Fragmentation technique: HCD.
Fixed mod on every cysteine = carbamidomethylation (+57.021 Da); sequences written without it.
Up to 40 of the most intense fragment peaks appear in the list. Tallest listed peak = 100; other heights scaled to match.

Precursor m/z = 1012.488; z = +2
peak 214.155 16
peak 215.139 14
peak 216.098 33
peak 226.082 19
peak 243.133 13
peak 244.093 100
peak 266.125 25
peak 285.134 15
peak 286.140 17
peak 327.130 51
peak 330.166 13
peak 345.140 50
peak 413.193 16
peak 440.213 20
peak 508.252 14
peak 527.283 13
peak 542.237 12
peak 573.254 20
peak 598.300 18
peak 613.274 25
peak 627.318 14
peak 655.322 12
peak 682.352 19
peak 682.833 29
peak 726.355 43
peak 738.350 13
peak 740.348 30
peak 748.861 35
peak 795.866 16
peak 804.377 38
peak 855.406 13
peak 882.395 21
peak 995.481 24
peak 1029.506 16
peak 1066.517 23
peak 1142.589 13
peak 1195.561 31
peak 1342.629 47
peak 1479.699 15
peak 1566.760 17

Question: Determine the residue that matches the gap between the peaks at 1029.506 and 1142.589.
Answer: The residue matching the gap of 113.083 is leucine or isoleucine (L/I), residue mass 113.084.

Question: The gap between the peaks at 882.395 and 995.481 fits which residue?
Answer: A gap of 113.086 fits leucine or isoleucine (L/I), residue mass 113.084.

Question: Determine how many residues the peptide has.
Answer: Number of residues: 18.

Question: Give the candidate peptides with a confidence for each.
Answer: NETLDATHLAEFHQIEGV
Estimated probability: 0.99

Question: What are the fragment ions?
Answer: 244.09 b2, 327.13 b3-H2O, 345.14 b3, 1342.63 b12, 804.38 b14 2+, 216.10 a2, 1195.56 b11, 740.35 b13 2+, 266.13 int. HQ, 995.48 b9, 1066.52 b10, 882.40 b8, 440.21 b4-H2O, 573.25 b5, 226.08 b2-H2O, 682.35 y6, 1566.76 y14, 286.14 y3-H2O, 413.19 int. FHQ, 1029.51 y9, 795.87 b14-NH3 2+, 285.13 int. FH, 1479.70 b13, 215.14 int. TL, 508.25 int. HQIE, 1142.59 y10, 243.13 int. IE, 330.17 int. TLD, 527.28 y5-H2O, 542.24 int. EFHQ

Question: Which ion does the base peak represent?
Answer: The ion observed at m/z 244.093 is b2. It represents the first 2 residues (NE), charge 1+.

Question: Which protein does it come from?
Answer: Phenylalanine--tRNA ligase alpha subunit (FARSA, Q9Y285), residues 359 to 376.

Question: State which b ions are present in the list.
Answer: b2, b3, b5, b8, b9, b10, b11, b12, b13 and b14.

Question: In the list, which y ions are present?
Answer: y6, y9, y10 and y14.